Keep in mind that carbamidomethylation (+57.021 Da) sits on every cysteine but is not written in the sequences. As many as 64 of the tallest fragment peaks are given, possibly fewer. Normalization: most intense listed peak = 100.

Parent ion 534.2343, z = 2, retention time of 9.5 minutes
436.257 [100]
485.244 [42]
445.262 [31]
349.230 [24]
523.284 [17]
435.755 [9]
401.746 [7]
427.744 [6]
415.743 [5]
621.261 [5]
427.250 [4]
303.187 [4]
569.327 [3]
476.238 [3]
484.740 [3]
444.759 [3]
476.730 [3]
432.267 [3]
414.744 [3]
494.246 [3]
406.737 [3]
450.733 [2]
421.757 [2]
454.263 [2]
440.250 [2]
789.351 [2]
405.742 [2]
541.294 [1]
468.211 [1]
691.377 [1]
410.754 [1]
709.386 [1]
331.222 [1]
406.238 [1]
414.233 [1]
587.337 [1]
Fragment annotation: 349.230 y(3), 450.733 y(7)^2+, 432.267 y(4)-98, 569.327 y(5)-98, 401.746 y(7)-98^2+, 303.187 b(3)-98, 440.250 b(4)-98, 621.261 b(5)-98, 789.351 b(7)-98, 485.244 precursor-98^2+
Putative peptide: S[Phospho]AR[Label:13C(6)]HT[Phospho]PAR[Label:13C(6)] (0.99)
Modified residues: phosphorylation on S1, a heavy SILAC label on R3, phosphorylation on T5 and a heavy SILAC label on R8; Monoisotopic mass: 1066.4513 Da; Error: +2.6 ppm; Matched intensity: 31%; Cleavages seen: 2 of 7; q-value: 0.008; Protein match: Transformer-2 protein homolog beta (TRA2B, P62995); Protein positions: 29-36; Species: Homo sapiens

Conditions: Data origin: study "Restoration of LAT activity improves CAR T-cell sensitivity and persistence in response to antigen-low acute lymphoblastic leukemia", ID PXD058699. Sampled organism(s): Homo sapiens. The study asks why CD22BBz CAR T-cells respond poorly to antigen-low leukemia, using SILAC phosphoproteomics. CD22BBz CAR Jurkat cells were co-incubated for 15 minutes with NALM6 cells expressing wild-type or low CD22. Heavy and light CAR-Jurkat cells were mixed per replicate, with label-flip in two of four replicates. Sample details: strain: Jurkat (CD22BBz CAR clone) co-incubated with NALM6; material: cells; time: 15 min co-incubation; extract: phosphopeptides (TiO2 and Fe-NTA enrichment); fraction: high pH fraction 11. Enzymatic digestion was performed using trypsin. The peptide ions were fragmented by HCD; the mass spectrometer was Q Exactive HF-X.